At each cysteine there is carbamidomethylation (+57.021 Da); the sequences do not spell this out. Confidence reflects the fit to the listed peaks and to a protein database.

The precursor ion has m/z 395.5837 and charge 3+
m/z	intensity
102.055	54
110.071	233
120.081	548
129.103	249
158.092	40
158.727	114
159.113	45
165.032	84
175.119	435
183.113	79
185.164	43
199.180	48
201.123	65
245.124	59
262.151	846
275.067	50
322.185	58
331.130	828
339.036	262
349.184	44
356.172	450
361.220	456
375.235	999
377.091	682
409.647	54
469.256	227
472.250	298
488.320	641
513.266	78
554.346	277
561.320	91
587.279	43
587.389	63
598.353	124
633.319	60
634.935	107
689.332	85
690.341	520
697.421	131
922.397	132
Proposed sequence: IKVQEVILSR 0.99
Elemental formula: C53H97N15O15
Calculated mass: 1183.7289 Da
Cleavages seen: 5 of 9
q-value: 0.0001
From protein: tRNA-splicing endonuclease subunit Sen2 (TSEN2, Q8NCE0)
Protein positions: 443-452
Taxon: Homo sapiens
Measured neutral mass: 1183.729 Da
Fragment matches: {"y3": 375.235, "y2": 262.151, "y4": 488.320, "y1": 175.119, "b6": 697.421, "b5": 598.353, "y5": 587.389, "y2-NH3": 245.124, "imm E": 102.055, "y1-NH3": 158.092}

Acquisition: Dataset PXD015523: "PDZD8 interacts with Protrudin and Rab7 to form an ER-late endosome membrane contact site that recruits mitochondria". Material from Homo sapiens was analysed. Conditions of this sample: strain: HCT116; material: cells; treatment: DSP crosslinking; extract: immunoprecipitation, on-bead tryptic digest. Proteins were subjected to digestion with trypsin. Instrument: Q Exactive Plus. Peaks come from MaxQuant's processed lists, in which most multiply charged fragments are given as 1+.